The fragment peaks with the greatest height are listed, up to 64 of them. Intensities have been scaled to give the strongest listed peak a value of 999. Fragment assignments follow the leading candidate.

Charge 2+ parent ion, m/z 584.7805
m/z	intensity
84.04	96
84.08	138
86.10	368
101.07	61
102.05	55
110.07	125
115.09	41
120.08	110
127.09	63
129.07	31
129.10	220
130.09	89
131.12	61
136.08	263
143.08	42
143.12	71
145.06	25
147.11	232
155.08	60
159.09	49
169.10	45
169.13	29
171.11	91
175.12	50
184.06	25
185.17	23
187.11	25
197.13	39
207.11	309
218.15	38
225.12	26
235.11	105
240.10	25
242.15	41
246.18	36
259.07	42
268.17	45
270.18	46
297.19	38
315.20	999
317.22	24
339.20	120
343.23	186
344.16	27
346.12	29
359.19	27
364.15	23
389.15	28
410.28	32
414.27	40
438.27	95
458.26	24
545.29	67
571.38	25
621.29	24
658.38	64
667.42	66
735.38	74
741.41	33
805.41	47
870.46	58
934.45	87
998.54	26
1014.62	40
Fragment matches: [(147.11, "y1"), (246.18, "y2"), (343.23, "y3"), (458.26, "y4"), (545.29, "y5"), (658.38, "y6"), (805.41, "y7"), (934.45, "y8"), (235.11, "b2"), (364.15, "b3"), (129.10, "y1-H2O"), (130.09, "y1-NH3"), (741.41, "y7-CH4SO"), (207.11, "a2"), (84.04, "imm. E-H2O"), (84.08, "imm. K-NH3"), (86.10, "imm. L/I"), (102.05, "imm. E"), (136.08, "imm. Y")]
Candidates, best first: {"AYEM(ox)LSDPVK": "99%"}
PTMs: oxidation on M4 | Monoisotopic mass: 1167.5482 Da | Error: -1.5 ppm | Taxon: Homo sapiens | Order not shown by the fragments: A1-Y2

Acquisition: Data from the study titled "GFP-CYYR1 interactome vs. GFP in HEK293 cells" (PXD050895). The sample was taken from Homo sapiens. The proteins underwent trypsin digestion. Run on Q Exactive HF-X, fragmented with HCD.